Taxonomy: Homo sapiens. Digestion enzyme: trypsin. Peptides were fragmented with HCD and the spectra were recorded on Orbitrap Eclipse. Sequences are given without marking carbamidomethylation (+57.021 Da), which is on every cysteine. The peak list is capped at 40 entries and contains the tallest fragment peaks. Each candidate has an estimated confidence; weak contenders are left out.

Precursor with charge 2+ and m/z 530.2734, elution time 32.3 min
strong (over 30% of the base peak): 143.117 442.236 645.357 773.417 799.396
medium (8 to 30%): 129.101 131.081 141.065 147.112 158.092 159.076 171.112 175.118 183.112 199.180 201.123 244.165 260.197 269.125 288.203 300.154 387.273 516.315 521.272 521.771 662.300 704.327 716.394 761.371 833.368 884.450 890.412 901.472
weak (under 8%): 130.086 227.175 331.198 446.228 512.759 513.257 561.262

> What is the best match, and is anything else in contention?
GTQGAEEVLR
Probability: 90%
Next best: none

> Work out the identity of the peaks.
ion	m/z
y1	175.118
y2	288.203
y3	387.273
y4	516.315
y5	645.357
y6	716.394
y7	773.417
y8	901.472
b2	159.076
y1-17	158.092
y8-17	884.450
y8-18^2	442.236
b2-18	141.065
b3-18	269.125
a2	131.081
prec-18^2	521.272
prec-18^2+i	521.771

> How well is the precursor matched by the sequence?
Theoretical m/z 530.2751; mass error -3.2 ppm.

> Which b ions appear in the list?
b2.